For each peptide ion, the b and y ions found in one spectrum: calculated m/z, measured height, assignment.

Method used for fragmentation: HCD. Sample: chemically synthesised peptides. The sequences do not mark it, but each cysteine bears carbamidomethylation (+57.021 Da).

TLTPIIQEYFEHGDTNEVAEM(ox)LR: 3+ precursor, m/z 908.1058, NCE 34
175.119 ... 41 "y1"
215.139 ... 100 "b2"
288.203 ... 24 "y2"
316.187 ... 21 "b3"
635.318 ... 12 "y5"
694.317 ... 17 "y12²⁺"
1098.997 ... 22 "y18²⁺"
1204.065 ... 28 "y20²⁺"
1250.568 ... 45 "y11"

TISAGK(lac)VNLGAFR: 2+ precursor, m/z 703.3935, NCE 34
175.119 ... 37 "y1"
215.139 ... 30 "b2"
302.171 ... 14 "b3"
322.187 ... 5 "y2"
393.224 ... 4 "y3"
450.246 ... 19 "y4"
563.330 ... 7 "y5"
630.346 ... 3 "b6"
677.373 ... 40 "y6"
776.441 ... 66 "y7"
976.557 ... 15 "y8"
1033.579 ... 45 "y9"
1104.616 ... 23 "y10"
1191.648 ... 100 "y11"

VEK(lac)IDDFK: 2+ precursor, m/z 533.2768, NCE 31
147.113 ... 39 "y1"
229.118 ... 49 "b2"
294.181 ... 100 "y2"
329.176 ... 1 "b5²⁺"
409.208 ... 24 "y3"
419.221 ... 13 "y6²⁺"
429.234 ... 42 "b3"
483.743 ... 5 "y7²⁺"
524.235 ... 49 "y4"
542.318 ... 4 "b4"
637.319 ... 61 "y5"
657.345 ... 2 "b5"
772.372 ... 4 "b6"
837.435 ... 100 "y6"
966.478 ... 41 "y7"

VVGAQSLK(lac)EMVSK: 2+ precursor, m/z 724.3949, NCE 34
147.113 ... 64 "y1"
199.144 ... 100 "b2"
234.145 ... 97 "y2"
256.166 ... 96 "b3"
327.203 ... 26 "b4"
333.213 ... 52 "y3"
464.254 ... 53 "y4"
593.296 ... 51 "y5"
793.412 ... 36 "y6"
906.496 ... 26 "y7"
993.529 ... 57 "y8"
1121.587 ... 14 "y9"
1249.646 ... 34 "y11"

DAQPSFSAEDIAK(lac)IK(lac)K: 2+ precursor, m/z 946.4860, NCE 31
147.113 ... 48 "y1"
187.071 ... 100 "b2"
315.130 ... 27 "b3"
347.229 ... 84 "y2"
460.313 ... 27 "y3"
660.429 ... 27 "y4"
697.382 ... 1 "y11²⁺"
731.466 ... 76 "y5"
789.425 ... 51 "y13²⁺"
804.352 ... 22 "b8"
844.550 ... 10 "y6"
933.395 ... 17 "b9"
959.577 ... 14 "y7"
1088.620 ... 38 "y8"
1159.657 ... 18 "y9"
1232.543 ... 8 "b12"
1246.689 ... 61 "y10"
1393.757 ... 23 "y11"
1577.842 ... 44 "y13"

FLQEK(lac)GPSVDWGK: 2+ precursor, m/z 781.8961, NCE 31
147.113 ... 44 "y1"
204.134 ... 58 "y2"
261.160 ... 52 "b2"
346.174 ... 2 "y6²⁺"
389.218 ... 41 "b3"
390.214 ... 78 "y3"
505.241 ... 50 "y4"
518.261 ... 24 "b4"
523.269 ... 5 "y9²⁺"
587.293 ... 11 "b10²⁺"
604.309 ... 18 "y5"
691.341 ... 19 "y6"
708.843 ... 2 "b12²⁺"
718.377 ... 23 "b5"
788.394 ... 34 "y7"
845.415 ... 100 "y8"
872.451 ... 1 "b7"
959.483 ... 4 "b8"
1045.531 ... 43 "y9"
1058.552 ... 9 "b9"
1173.579 ... 6 "b10"
1174.574 ... 14 "y10"
1302.632 ... 9 "y11"
1416.679 ... 1 "b12"

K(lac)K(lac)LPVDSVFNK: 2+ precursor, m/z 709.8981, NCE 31
147.113 ... 15 "y1"
261.156 ... 24 "y2"
355.726 ... 1 "b5²⁺"
401.239 ... 92 "b2"
408.224 ... 26 "y3"
453.240 ... 1 "y8²⁺"
456.755 ... 1 "b7²⁺"
506.290 ... 1 "b8²⁺"
507.293 ... 3 "y4"
509.782 ... 1 "y9²⁺"
514.324 ... 72 "b3"
594.325 ... 16 "y5"
709.352 ... 17 "y6"
808.420 ... 6 "y7"
825.472 ... 5 "b6"
905.473 ... 100 "y8"
912.504 ... 4 "b7"
1011.572 ... 6 "b8"
1018.557 ... 51 "y9"
1218.673 ... 6 "y10"

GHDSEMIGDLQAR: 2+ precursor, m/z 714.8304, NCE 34
175.119 ... 58 "y1"
195.088 ... 100 "b2"
246.156 ... 6 "y2"
310.115 ... 31 "b3"
374.215 ... 7 "y3"
397.147 ... 9 "b4"
487.299 ... 50 "y4"
526.189 ... 20 "b5"
602.326 ... 8 "y5"
657.230 ... 14 "b6"
659.347 ... 48 "y6"
770.314 ... 5 "b7"
772.431 ... 30 "y7"
903.472 ... 44 "y8"
1032.514 ... 16 "y9"
1055.446 ... 5 "b10"
1119.546 ... 49 "y10"
1234.573 ... 76 "y11"

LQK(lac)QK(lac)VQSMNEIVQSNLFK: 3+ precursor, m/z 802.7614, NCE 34
147.113 ... 47 "y1"
242.150 ... 41 "b2"
261.158 ... 6 "y4²⁺"
294.181 ... 37 "y2"
385.724 ... 32 "b5²⁺"
407.265 ... 15 "y3"
435.258 ... 9 "b6²⁺"
442.266 ... 43 "b3"
499.287 ... 7 "b7²⁺"
521.308 ... 21 "y4"
542.803 ... 7 "b8²⁺"
570.325 ... 31 "b4"
608.340 ... 47 "y5"
729.867 ... 12 "b11²⁺"
736.399 ... 55 "y6"
770.441 ... 41 "b5"
835.467 ... 100 "y7"
869.509 ... 47 "b6"
948.551 ... 45 "y8"
997.568 ... 7 "b7"
1077.594 ... 16 "y9"
1084.600 ... 8 "b8"
1191.637 ... 38 "y10"
1322.677 ... 8 "y11"
1409.709 ... 17 "y12"
1537.768 ... 5 "y13"

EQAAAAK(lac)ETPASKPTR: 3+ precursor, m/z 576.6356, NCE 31
175.119 ... 32 "y1"
258.108 ... 31 "b2"
294.677 ... 1 "y5²⁺"
329.146 ... 19 "b3"
371.690 ... 3 "b7²⁺"
373.219 ... 46 "y3"
378.722 ... 44 "y7²⁺"
400.183 ... 1 "b4"
429.246 ... 23 "y8²⁺"
471.220 ... 5 "b5"
493.767 ... 16 "y9²⁺"
501.314 ... 14 "y4"
542.257 ... 15 "b6"
588.346 ... 17 "y5"
593.825 ... 36 "y10²⁺"
629.344 ... 96 "y11²⁺"
659.383 ... 5 "y6"
664.862 ... 49 "y12²⁺"
700.381 ... 28 "y13²⁺"
735.899 ... 57 "y14²⁺"
742.373 ... 1 "b7"
756.436 ... 100 "y7"
857.484 ... 35 "y8"
871.416 ... 2 "b8"
972.463 ... 1 "b9"
986.527 ... 40 "y9"
1186.643 ... 11 "y10"
1257.680 ... 2 "y11"
1328.717 ... 1 "y12"